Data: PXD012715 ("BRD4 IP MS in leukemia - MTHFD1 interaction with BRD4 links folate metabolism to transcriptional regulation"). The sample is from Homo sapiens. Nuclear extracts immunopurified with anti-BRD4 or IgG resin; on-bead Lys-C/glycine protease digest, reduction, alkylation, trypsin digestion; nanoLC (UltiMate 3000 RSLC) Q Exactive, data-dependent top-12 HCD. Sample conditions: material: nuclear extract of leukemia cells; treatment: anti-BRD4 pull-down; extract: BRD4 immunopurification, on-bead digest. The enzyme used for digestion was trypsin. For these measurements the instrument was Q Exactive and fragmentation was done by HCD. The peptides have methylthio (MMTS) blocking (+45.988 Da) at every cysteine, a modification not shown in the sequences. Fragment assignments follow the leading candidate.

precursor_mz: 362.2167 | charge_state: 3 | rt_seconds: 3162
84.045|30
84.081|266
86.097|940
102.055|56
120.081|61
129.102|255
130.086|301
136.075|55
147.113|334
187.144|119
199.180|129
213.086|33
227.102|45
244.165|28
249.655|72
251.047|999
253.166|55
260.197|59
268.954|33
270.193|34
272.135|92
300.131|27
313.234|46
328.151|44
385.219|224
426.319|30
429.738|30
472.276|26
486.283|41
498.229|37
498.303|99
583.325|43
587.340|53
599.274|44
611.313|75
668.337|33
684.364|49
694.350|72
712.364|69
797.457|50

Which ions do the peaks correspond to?
147.11: y1, 260.20: y2, 587.34: y5, 429.74: y7 2+, 486.28: y8 2+, 498.30: b4, 249.66: b4 2+, 129.10: y1-H2O, 130.09: y1-NH3, 472.28: y4-H2O, 199.18: a2, 213.09: int DP, 227.10: int PE, 270.19: int IR, 272.14: int RD, 328.15: int PET, 385.22: int IRD, 498.23: int RDPE, 84.05: imm E-H2O, 84.08: imm K-NH3, 86.10: imm L/I, 102.06: imm E

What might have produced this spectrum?
- LIRDPETIK, almost certain, 99%

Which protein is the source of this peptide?
Serine-protein kinase ATM (ATM, Q13315), residues 33 to 41.

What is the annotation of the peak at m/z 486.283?
The ion y8 2+ gives the peak at m/z 486.283; it corresponds to the last 8 residues (IRDPETIK), charge 2+.

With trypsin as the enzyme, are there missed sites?
n = 1; after R3.